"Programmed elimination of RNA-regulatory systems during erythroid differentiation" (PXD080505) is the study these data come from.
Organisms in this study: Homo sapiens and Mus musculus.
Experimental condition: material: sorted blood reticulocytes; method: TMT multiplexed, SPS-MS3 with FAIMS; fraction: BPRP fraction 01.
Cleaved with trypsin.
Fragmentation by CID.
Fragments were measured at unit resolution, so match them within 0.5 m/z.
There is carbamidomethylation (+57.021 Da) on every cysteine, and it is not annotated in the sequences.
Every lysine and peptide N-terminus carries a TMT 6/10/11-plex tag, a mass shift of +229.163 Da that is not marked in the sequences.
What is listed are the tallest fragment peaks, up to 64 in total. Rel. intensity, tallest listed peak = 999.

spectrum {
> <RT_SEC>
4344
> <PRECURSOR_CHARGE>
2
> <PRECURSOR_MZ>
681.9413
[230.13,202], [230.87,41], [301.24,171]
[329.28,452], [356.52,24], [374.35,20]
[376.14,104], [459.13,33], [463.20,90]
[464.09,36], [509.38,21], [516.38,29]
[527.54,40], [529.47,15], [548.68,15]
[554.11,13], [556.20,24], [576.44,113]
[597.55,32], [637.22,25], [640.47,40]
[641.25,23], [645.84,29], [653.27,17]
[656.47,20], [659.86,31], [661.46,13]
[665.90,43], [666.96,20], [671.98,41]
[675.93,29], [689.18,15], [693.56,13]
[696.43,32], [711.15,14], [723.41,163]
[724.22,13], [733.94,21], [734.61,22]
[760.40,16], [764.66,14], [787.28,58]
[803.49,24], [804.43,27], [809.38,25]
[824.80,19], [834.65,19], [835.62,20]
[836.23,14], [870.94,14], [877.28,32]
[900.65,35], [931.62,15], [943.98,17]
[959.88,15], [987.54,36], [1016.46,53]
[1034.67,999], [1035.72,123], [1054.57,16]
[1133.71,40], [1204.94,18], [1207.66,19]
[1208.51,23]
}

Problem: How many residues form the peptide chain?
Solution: The peptide has 8 residues.

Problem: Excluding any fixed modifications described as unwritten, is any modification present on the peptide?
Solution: No modification to report.

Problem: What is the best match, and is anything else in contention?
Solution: VPTIFLSK
ID confidence: 99%

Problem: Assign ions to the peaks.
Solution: y7 1034.67, b1 329.28, a1 301.24, y4 723.41, y7+i 1035.72, y3 576.44, y1 376.14, y2 463.20, b3 527.54, b4 640.47, b7 987.54, y2+i 464.09, b6 900.65, b3-18 509.38, y4+i 724.22

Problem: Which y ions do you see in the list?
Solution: y1, y2, y3, y4 and y7.

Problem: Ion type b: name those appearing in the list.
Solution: b1, b3, b4, b6 and b7.

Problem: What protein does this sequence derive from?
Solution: Phosphofurin acidic cluster sorting protein 1 (PACS1, Q6VY07, Homo sapiens), residues 886 to 893 (other genes whose proteins hold it: 1).

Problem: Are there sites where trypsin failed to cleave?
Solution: None.